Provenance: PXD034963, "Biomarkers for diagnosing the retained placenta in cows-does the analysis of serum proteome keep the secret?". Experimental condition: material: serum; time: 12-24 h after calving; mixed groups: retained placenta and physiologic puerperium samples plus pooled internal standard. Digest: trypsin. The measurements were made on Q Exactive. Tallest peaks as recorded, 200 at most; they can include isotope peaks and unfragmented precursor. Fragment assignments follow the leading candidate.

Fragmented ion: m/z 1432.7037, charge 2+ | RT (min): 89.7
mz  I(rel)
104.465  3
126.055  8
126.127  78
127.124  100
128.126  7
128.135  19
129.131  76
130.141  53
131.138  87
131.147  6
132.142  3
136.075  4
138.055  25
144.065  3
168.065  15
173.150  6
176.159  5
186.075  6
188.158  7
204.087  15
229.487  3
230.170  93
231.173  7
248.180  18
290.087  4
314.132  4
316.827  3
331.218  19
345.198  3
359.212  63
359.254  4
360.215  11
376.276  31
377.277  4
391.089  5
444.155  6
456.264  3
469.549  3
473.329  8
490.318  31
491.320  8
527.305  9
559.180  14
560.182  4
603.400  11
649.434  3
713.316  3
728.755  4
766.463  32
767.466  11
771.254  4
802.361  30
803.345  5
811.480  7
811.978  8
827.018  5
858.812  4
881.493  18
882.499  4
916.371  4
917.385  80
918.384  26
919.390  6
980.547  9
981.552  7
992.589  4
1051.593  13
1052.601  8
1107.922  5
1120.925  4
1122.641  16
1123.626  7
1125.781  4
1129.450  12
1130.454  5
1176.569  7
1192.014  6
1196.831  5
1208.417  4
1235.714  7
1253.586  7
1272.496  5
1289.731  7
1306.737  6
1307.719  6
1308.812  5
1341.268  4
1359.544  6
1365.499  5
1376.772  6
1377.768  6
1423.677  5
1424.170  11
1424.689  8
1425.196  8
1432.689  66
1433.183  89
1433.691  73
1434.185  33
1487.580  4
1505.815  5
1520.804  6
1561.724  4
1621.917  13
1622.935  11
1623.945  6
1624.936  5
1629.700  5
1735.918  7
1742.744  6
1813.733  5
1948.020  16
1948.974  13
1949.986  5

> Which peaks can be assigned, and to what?
376.276 = y1; 490.318 = y2; 603.400 = y3; 766.463 = y4; 881.493 = y5; 980.547 = y6; 1051.593 = y7; 1122.641 = y8; 1235.714 = y9; 1306.737 = y10; 1735.918 = y14; 1948.020 = y16; 1253.586 = y21(2+); 359.212 = b1; 456.264 = b2; 527.305 = b3; 802.361 = b5; 917.385 = b6; 1129.450 = b8; 1359.544 = b10; 1629.700 = b13; 1742.744 = b14; 359.254 = y1-NH3; 1289.731 = y10-NH3; 331.218 = a1; 1423.677 = p-H2O(2+); 1424.170 = p-NH3(2+); 314.132 = internal PDT; 391.089 = internal C(+57.02)DD; 444.155 = internal PAC(+57.02)D; 559.180 = internal PAC(+57.02)DD; 136.075 = immonium Y; 230.170 = whole tag; 126.127 = reporter ion; 127.124 = reporter ion; 128.126 = reporter ion; 128.135 = reporter ion; 129.131 = reporter ion; 130.141 = reporter ion; 131.138 = reporter ion; 131.147 = reporter ion; 132.142 = reporter ion isotope; 231.173 = whole tag isotope; 360.215 = b1 isotope; 377.277 = y1 isotope; 491.320 = y2 isotope; 560.182 = internal PAC(+57.02)DD isotope; 767.466 = y4 isotope; 882.499 = y5 isotope; 918.384 = b6 isotope; 919.390 = b6 2nd isotope; 981.552 = y6 isotope; 1052.601 = y7 isotope; 1130.454 = b8 isotope

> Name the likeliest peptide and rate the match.
(+229.16)-EPAC(+57.02)DDPDTEQAALAAVDYINK(+229.16) - secure, 99%

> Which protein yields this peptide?
Alpha-2-HS-glycoprotein (AHSG, P12763), residues 29 to 50.

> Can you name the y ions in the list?
y1, y2, y3, y4, y5, y6, y7, y8, y9, y10, y14, y16 and y21.

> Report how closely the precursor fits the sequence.
Error -0.8 ppm vs. calculated m/z 1432.7049.

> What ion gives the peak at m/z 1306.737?
For m/z 1306.737, the assignment is y10: the last 10 residues (ALAAVDYINK), charge 1+.